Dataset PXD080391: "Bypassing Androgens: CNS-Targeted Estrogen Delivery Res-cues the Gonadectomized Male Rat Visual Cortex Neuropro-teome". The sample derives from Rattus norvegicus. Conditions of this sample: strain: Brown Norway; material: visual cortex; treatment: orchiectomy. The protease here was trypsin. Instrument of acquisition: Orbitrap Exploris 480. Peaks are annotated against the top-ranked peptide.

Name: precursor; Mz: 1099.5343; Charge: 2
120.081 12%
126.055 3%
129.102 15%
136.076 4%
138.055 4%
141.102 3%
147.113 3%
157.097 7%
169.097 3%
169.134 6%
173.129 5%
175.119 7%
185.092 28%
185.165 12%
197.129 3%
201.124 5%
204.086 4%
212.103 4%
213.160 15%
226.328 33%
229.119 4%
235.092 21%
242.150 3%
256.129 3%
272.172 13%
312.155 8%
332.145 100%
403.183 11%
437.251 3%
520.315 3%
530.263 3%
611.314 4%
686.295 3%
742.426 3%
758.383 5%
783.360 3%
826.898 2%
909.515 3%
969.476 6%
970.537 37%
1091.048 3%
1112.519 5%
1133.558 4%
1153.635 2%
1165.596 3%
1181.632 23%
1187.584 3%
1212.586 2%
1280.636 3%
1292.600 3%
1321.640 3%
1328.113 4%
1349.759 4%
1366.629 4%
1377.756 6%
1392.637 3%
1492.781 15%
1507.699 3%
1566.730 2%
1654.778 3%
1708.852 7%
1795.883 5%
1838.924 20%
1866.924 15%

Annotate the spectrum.
- y2 +SE, 235.09
- y3 +P, 332.15
- y4 +A, 403.18
- b2 +LV, 213.16
- b6, 742.43
- b8 +ID, 970.54
- b10 +PN, 1181.63
- b12 +PV, 1377.76
- b13 +D, 1492.78
- b15 +SE, 1708.85
- b16 +S, 1795.88
- b17 +A, 1866.92
- a2, 185.17
- a10, 1153.64
- a12, 1349.76
- a17, 1838.92
- int. AP-CO, 141.10
- int. PS-CO, 157.10
- int. AP, 169.10
- int. PV-CO, 169.13
- int. PS, 185.09
- int. PV, 197.13
- int. ID-CO, 201.12
- int. PN, 212.10
- int. ID, 229.12
- int. SAP, 256.13
- int. PVD, 312.16
- int. PERID, 611.31
- imm. F, 120.08

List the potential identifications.
#1 LVFPERIDPNPVDSESAPSE [0.99]

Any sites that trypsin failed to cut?
Cleavage did not occur after R6; the total is 1.

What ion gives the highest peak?
Ion: y3. m/z: 332.145. Corresponds to the last 3 residues (PSE), charge 1+.

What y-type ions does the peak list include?
y2, y3 and y4.

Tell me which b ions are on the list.
b2, b6, b8, b10, b12, b13, b15, b16 and b17.